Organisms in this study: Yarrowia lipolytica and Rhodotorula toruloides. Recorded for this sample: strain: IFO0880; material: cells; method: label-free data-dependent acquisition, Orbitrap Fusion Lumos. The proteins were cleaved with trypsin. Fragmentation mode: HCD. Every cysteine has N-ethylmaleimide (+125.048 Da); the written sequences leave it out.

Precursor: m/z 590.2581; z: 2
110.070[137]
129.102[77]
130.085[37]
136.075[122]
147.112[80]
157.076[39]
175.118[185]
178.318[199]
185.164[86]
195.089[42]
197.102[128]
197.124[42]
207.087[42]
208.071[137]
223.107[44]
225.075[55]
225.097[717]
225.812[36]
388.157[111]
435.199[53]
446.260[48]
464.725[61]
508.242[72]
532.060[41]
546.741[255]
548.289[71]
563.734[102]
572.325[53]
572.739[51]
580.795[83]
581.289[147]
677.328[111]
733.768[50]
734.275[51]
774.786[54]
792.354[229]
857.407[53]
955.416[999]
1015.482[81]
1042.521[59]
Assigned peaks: 110.070 is imm. H, 136.075 is imm. Y, 175.118 is y1, 197.102 is a2, 207.087 is b2-H2O, 225.097 is b2, 388.157 is b3, 435.199 is y3, 546.741 is y8++, 548.289 is y4, 677.328 is y5, 792.354 is y6, 955.416 is y7
Peptide candidates:
1. SHYDEIMER, 99%
Chemical formula: C49H74N14O18S
Calculated monoisotopic mass: 1178.5026 Da
Precursor mass error: -0.8 ppm
Share of listed intensity explained: 63%
Backbone bonds with an ion: 7 of 8
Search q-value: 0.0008
Species: Rhodotorula toruloides
Neutral mass: 1178.502 Da